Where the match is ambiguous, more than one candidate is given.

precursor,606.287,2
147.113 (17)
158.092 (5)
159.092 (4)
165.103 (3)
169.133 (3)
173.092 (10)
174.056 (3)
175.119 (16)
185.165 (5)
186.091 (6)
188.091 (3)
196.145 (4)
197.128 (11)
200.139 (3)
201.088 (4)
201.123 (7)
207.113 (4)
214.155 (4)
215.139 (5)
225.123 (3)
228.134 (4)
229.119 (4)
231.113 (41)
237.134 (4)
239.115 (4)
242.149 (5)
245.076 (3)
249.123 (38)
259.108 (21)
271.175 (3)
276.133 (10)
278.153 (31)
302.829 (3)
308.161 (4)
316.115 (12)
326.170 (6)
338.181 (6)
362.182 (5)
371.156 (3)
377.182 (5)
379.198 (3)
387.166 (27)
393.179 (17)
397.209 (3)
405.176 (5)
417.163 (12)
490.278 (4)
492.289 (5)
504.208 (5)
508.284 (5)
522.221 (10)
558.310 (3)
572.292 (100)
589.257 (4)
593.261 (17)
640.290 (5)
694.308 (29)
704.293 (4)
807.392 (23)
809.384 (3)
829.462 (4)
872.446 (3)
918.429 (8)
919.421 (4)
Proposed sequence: EFQLTAEDMK (prob. 99%)
PTMs: none | Monoisotopic mass: 1210.5540 Da | Cleavages seen: 7 of 9 | Organism: Homo sapiens | Measured neutral mass: 1210.559 Da | Specificity: one end was not made by the enzyme | Stretches of unproven order: E1-Q3
Matched peaks: 249.123 a2, 278.153 y2, 694.308 y6, 387.166 b3-H2O, 807.392 y7, 259.108 b2-H2O, 593.261 y5, 147.113 y1, 393.179 y3, 316.115 internal-AED, 417.163 internal-TAED, 522.221 y4, 918.429 y8-NH3, 504.208 y4-H2O, 377.182 a3, 405.176 b3

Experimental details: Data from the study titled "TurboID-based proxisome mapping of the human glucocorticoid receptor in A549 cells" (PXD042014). Source species: Homo sapiens. Sample details: strain: A549; material: cells; extract: streptavidin pull-down of biotinylated proteins. Digest: trypsin. Setup: Q Exactive HF, HCD.